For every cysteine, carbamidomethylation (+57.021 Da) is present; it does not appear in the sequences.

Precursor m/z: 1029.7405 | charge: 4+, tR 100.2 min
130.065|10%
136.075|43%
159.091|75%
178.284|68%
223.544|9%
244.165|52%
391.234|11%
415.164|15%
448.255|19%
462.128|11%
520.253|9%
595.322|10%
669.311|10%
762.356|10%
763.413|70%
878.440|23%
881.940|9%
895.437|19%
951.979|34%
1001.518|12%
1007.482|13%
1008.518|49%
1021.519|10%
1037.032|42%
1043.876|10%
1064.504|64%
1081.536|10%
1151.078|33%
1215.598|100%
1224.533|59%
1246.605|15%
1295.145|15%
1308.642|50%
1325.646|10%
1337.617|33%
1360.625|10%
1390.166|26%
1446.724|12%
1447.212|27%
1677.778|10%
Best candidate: GPNPFPQKEDMLAQHVLLGPMEWYLCGEDPAFGFPK
Chance of being right: 0.90
Could also be: none in contention
Chemical formula: C190H275N45O52S3
Precursor mass error: -2.2 ppm
Matched intensity: 79%
Bonds covered: 17 of 35
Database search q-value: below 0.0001
Protein: E3 ubiquitin-protein ligase UBR2 (UBR2, Q8IWV8)
Neutral mass: 4114.933 Da
Assignments: 136.075 (Imm-Y), 159.091 (Imm-W), 244.165 (y2), 391.234 (y3), 415.164 (internal GPME), 448.255 (y4), 462.128 (internal CGED), 520.253 (internal PAFGF), 595.322 (y5), 669.311 (y12²⁺), 763.413 (y7), 878.440 (y8), 895.437 (b16²⁺), 951.979 (b17²⁺), 1007.482 (y9), 1008.518 (b18²⁺), 1037.032 (b19²⁺), 1064.504 (y10), 1151.078 (b21²⁺), 1215.598 (b22²⁺), 1224.533 (y11), 1308.642 (b23²⁺), 1337.617 (y12), 1390.166 (b24²⁺), 1446.724 (b25²⁺)

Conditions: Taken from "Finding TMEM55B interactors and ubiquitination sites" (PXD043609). The sample is from Homo sapiens. Experimental condition: strain: U2OS; material: cells; genotype: overexpression of TMEM55B-GFP; extract: GFP immunoprecipitation, gel bands. The digestion used trypsin. The peptide ions were fragmented by HCD; the mass spectrometer was Orbitrap Fusion Lumos.